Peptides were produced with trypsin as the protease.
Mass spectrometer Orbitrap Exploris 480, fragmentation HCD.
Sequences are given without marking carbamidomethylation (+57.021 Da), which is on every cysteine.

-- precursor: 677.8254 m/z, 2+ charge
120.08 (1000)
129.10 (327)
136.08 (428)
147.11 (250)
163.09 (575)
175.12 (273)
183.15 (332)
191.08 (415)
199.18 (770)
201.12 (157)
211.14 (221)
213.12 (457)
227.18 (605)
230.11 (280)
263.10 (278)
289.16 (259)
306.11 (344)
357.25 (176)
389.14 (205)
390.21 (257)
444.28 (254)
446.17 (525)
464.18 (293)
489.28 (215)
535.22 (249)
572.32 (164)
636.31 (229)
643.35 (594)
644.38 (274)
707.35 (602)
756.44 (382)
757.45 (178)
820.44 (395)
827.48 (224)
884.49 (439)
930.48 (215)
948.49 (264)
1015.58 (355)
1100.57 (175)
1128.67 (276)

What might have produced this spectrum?
[Carbamyl]-FDTGALAM[Oxidation]VTGGR (90%)

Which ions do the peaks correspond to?
- imm(F), 120.08
- a1, 163.09
- y1, 175.12
- b1, 191.08
- int. VT, 201.12
- int. TGA, 230.11
- y3, 289.16
- b2, 306.11
- b3-H2O, 389.14
- y4, 390.21
- b4-H2O, 446.17
- b4, 464.18
- y5, 489.28
- b5, 535.22
- y6, 636.31
- y7-CH4SO, 643.35
- y7, 707.35
- y8-CH4SO, 756.44
- y8, 820.44
- y9-CH4SO, 827.48
- y10-CH4SO, 884.49
- y10-H2O, 930.48
- y10, 948.49
- y12-CH4SO, 1100.57

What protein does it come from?
40S ribosomal protein S4 (RPS4, A0ABP0C512, Sporothrix eucalyptigena), residues 175 to 187 (not unique: other genes encoding it, 1).

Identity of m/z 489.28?
Ion: y5. m/z: 489.28. Corresponds to the last 5 residues (VTGGR), charge 1+.

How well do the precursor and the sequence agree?
We calculate m/z 677.8246, so the error is +1.1 ppm.